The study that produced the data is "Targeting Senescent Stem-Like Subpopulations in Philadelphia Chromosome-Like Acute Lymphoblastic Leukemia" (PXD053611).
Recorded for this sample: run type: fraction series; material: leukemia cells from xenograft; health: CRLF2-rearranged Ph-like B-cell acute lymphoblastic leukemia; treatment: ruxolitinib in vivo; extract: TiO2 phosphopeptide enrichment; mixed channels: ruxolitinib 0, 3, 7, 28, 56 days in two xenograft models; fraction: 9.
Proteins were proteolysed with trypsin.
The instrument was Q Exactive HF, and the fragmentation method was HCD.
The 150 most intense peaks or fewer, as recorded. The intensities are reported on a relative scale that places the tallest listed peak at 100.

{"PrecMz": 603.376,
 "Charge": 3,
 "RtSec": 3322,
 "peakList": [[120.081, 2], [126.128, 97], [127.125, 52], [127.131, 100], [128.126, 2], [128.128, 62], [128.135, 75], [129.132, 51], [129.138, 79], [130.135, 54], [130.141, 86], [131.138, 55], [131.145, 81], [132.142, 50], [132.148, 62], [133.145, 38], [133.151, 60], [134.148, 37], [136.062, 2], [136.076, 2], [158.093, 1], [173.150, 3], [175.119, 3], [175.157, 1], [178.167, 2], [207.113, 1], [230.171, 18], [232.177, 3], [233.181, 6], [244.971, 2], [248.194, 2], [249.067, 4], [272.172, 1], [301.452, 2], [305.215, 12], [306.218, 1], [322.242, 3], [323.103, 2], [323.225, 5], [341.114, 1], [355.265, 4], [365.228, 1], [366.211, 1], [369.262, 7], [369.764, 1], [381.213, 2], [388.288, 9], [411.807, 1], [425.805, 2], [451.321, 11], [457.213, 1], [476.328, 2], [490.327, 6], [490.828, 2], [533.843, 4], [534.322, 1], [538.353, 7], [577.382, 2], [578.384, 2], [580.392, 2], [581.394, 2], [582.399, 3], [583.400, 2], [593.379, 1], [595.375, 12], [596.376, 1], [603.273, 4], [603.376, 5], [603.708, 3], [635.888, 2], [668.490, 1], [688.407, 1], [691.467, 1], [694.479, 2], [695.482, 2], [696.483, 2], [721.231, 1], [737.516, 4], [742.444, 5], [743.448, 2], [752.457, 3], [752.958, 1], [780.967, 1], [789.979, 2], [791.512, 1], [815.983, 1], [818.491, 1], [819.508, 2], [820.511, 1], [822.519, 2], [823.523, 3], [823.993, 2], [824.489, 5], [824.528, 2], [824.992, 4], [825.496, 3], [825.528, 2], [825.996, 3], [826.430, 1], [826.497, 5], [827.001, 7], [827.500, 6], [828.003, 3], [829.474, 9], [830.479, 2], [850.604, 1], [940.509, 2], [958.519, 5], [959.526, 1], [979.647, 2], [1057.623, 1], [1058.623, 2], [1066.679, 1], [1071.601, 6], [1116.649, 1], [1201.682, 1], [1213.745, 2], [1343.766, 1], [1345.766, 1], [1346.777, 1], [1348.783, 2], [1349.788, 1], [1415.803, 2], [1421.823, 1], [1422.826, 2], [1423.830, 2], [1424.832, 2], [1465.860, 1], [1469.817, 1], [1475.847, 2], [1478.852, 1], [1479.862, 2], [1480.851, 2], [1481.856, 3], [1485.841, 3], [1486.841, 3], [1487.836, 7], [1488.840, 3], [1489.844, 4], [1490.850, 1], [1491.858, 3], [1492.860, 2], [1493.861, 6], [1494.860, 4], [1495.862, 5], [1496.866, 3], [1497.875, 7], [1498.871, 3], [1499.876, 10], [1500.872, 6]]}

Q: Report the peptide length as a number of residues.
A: Length: 8 residues.

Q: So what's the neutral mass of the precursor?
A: Neutral mass = 3 × (m/z − 1.00728) = 1807.106 Da.

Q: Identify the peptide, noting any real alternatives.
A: [+304.2071]-K[+304.2071]IESFGSK[+304.2071] (confidence 99%)

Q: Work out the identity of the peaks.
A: 120.081 = imm. F, 126.128 = reporter ion, 127.125 = reporter ion, 127.131 = reporter ion, 128.126 = reporter ion, 128.128 = reporter ion, 128.135 = reporter ion, 129.132 = reporter ion, 129.138 = reporter ion, 130.135 = reporter ion, 130.141 = reporter ion, 131.138 = reporter ion, 131.145 = reporter ion, 132.142 = reporter ion, 132.148 = reporter ion, 133.145 = reporter ion, 133.151 = reporter ion, 134.148 = reporter ion, 305.215 = intact tag, 306.218 = intact tag isotope, 369.262 = b1++, 369.764 = b1++ isotope, 425.805 = b2++, 451.321 = y1, 490.327 = b3++, 490.828 = b3++ isotope, 533.843 = b4++, 538.353 = y2, 595.375 = y3, 596.376 = y3 isotope, 603.376 = precursor+++, 603.708 = precursor+++ isotope, 635.888 = b6++, 737.516 = b1, 742.444 = y4, 743.448 = y4 isotope, 829.474 = y5, 830.479 = y5 isotope, 850.604 = b2, 940.509 = y6-H2O, 958.519 = y6, 959.526 = y6 isotope, 979.647 = b3, 1066.679 = b4, 1071.601 = y7, 1213.745 = b5

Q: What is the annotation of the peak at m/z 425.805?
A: m/z: 425.805 | Ion: b2++ | Description: the first 2 residues (KI), charge 2+

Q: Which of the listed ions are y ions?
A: y1, y2, y3, y4, y5, y6 and y7.

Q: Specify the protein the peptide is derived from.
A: Peptidyl-prolyl cis-trans isomerase F, mitochondrial (Ppif, Q99KR7), residues 182 to 189.

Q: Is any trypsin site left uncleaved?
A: Missed cleavage count: 1; located after K1.